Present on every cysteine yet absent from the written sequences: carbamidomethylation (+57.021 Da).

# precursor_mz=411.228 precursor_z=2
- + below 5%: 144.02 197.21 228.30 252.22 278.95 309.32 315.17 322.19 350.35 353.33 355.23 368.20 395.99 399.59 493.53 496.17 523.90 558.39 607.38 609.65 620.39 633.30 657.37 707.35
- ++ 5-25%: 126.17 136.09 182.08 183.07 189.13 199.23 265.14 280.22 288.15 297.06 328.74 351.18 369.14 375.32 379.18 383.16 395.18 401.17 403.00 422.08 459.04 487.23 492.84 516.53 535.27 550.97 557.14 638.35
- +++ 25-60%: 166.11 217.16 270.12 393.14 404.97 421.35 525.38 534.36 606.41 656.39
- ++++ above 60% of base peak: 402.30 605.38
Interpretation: DTAIRVF (almost certain, 99%)
Modifications: none
Chemical formula: C37H60N10O11
Monoisotopic mass: 820.4443 Da
Intensity explained: 58%
Observed mass: 820.441 Da
Cleavage: one end was not made by the enzyme
Stretches of unproven order: D1-T2
Fragment matches: {"precursor-18^2": 402.30, "y5": 605.38, "y4": 534.36, "b2": 217.16, "y3": 421.35, "b3-18": 270.12, "y5 isotope": 606.41, "b6": 656.39, "y1": 166.11, "b4": 401.17, "b3": 288.15, "a2": 189.13, "y4 isotope": 535.27, "y2": 265.14, "b4-18": 383.16, "b6-18": 638.35, "b6 isotope": 657.37}

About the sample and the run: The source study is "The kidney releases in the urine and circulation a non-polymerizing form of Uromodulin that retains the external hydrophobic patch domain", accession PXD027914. The origin of the sample is Homo sapiens. Sample conditions: method: Orbitrap Fusion Lumos, chymotrypsin digest, CID. enzyme=chymotrypsin. Tandem mass spectra were obtained by CID. Expect fragment mass errors of up to 0.5 m/z.